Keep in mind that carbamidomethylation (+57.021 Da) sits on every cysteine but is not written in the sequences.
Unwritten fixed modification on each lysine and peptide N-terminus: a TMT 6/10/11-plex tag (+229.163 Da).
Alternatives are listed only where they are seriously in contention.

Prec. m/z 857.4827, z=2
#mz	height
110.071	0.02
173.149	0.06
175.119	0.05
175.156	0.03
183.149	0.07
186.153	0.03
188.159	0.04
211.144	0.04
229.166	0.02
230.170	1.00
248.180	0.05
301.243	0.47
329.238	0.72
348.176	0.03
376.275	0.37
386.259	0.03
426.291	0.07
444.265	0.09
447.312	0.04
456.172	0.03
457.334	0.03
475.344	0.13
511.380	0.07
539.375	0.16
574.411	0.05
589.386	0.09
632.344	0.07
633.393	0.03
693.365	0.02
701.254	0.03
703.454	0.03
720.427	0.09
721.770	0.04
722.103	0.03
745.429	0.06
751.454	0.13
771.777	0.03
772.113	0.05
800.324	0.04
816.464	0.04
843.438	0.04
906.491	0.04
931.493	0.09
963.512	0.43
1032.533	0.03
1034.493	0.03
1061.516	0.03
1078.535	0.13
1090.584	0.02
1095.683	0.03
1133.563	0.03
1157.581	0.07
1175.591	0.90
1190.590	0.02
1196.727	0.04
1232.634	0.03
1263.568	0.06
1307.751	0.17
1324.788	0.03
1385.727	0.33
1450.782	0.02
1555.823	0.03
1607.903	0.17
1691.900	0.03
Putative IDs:
1. VPLPN[Deamidated]GGEMNVK (secure, 99%)
PTMs: deamidation on N5; Molecular formula: C70[13C]8H130N16[15N]2O22S; Mass error: -1.7 ppm; Intensity explained: 75%; Cleavages seen: 10 of 11; Protein match: Transcription elongation factor GreA (greA, P64283); Location: 142-153; Neutral mass: 1712.951 Da
Matched peaks: 230.170 whole tag, 1175.591 y9, 329.238 b1, 301.243 a1, 963.512 y7, 376.275 y1, 1385.727 y11, 539.375 b3, 475.344 y2, 751.454 b5, 1078.535 y8, 720.427 y4, 589.386 y3, 183.149 int(PL-28), 426.291 b2, 511.380 a3, 1157.581 y9-18, 211.144 int(PL), 906.491 y6, 456.172 int(PN[Deamidated]GGE), 457.334 y2-18, 1061.516 y8-17, 693.365 y11(2+)

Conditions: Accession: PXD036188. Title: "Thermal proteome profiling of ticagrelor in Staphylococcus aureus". The sample was prepared from Staphylococcus aureus. Sample details: tmt mix: ticagrelor doses and temperatures (2D thermal proteome profiling). The digesting enzyme was trypsin. Analysis was carried out on Q Exactive.